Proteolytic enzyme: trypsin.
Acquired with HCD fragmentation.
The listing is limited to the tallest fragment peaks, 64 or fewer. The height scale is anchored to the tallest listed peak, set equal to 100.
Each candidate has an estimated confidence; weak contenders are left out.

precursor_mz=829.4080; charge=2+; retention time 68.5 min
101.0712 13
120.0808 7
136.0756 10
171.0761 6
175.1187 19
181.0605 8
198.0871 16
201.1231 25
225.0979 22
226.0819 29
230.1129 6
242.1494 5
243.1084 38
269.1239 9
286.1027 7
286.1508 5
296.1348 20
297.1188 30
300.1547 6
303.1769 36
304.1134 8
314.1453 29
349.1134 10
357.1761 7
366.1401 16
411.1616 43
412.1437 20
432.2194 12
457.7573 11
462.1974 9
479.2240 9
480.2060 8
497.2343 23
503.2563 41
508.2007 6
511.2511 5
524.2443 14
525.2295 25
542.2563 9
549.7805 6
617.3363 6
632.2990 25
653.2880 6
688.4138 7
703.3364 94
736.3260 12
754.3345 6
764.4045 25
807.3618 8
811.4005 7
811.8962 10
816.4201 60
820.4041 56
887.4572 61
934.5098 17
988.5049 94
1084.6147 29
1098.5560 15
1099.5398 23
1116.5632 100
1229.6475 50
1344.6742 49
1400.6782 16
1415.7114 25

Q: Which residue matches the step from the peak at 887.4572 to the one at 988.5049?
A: The gap amounts to 101.0477; the matching residue is threonine (T) at residue mass 101.0477.

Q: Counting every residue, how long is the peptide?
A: It has 15 residues.

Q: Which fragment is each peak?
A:
175.1187: y1
303.1769: y2
432.2194: y3
503.2563: y4
632.2990: y5
703.3364: y6
816.4201: y7
887.4572: y8
988.5049: y9
1116.5632: y10
1229.6475: y11
1344.6742: y12
1415.7114: y13
243.1084: b2
314.1453: b3
542.2563: b5
1098.5560: y10-H2O
1099.5398: y10-NH3
549.7805: y10-H2O++
225.0979: b2-H2O
226.0819: b2-NH3
296.1348: b3-H2O
297.1188: b3-NH3
411.1616: b4-H2O
412.1437: b4-NH3
524.2443: b5-H2O
525.2295: b5-NH3
653.2880: b6-NH3
754.3345: b7-NH3
101.0712: a1
286.1508: a3
820.4041: parent-H2O++
230.1129: int. QT
242.1494: int. LQ
300.1547: int. AN[Deamidated]L
357.1761: int. N[Deamidated]LQ

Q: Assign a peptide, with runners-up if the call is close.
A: {"QNAN[Deamidated]LQTAIAEAEQR": "99%"}

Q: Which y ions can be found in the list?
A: y1, y2, y3, y4, y5, y6, y7, y8, y9, y10, y11, y12 and y13.

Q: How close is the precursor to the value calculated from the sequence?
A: Referenced to the computed m/z of 829.4106, the error is -3.2 ppm.

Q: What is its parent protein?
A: Keratin, type II cytoskeletal 2 oral (KRT76, Q01546), residues 421 to 435.

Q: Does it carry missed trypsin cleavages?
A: No missed sites.